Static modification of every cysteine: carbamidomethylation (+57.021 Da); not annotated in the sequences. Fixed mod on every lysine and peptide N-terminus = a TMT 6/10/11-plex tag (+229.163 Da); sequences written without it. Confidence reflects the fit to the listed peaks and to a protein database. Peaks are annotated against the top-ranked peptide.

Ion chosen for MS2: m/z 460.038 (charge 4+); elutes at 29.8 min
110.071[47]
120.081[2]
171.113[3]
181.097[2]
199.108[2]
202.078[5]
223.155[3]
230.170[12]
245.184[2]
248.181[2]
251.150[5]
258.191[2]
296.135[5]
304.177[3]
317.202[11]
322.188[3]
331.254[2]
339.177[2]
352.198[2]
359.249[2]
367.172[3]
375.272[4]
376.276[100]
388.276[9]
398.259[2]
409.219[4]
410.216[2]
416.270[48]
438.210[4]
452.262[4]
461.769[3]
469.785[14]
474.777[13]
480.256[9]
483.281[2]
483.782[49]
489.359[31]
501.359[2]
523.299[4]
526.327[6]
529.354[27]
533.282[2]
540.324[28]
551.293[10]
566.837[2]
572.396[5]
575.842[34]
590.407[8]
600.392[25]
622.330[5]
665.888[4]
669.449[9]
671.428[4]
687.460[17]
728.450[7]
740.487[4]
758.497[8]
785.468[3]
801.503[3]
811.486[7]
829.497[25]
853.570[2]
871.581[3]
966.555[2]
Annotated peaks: 376.28 is y1, 489.36 is y2, 245.18 is y2++, 590.41 is y3, 687.46 is y4, 758.50 is y5, 871.58 is y6, 317.20 is b1, 416.27 is b2, 529.35 is b3, 600.39 is b4, 671.43 is b5, 728.45 is b6, 829.50 is b7, 966.56 is b8, 483.78 is b8++, 540.32 is b9++, 575.84 is b10++, 359.25 is y1-NH3, 572.40 is y3-H2O, 669.45 is y4-H2O, 740.49 is y5-H2O, 853.57 is y6-H2O, 398.26 is b2-H2O, 811.49 is b7-H2O, 474.78 is b8-H2O++, 566.84 is b10-H2O++, 665.89 is b12-H2O++, 388.28 is a2, 501.36 is a3, 801.50 is a7, 171.11 is internal PT-CO, 181.10 is internal PT-H2O, 199.11 is internal PT, 223.16 is internal HL-CO, 251.15 is internal HL, 296.14 is internal GTH, 322.19 is internal HLA, 352.20 is internal THL, 367.17 is internal AGTH, 409.22 is internal GTHL, 110.07 is imm(H), 230.17 is cleaved tag
Proposed sequence: SVIAAGTHLAPTIK 0.99
PTMs: only the fixed ones
Calculated mass: 1836.1239 Da
Observed mass: 1836.123 Da
Order not fixed by the main ion series: none

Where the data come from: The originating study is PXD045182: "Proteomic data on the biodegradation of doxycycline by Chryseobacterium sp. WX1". The sample comes from Chryseobacterium sp. P567. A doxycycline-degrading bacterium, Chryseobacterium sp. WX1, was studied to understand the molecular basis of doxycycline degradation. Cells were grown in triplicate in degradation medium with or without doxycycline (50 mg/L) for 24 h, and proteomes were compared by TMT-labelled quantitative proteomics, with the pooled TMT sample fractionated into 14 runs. The sample: strain: WX1; material: cells; time: 24 h; medium: doxycycline degradation medium. The protease here was trypsin. How were the spectra acquired? On Orbitrap Exploris 480, using HCD.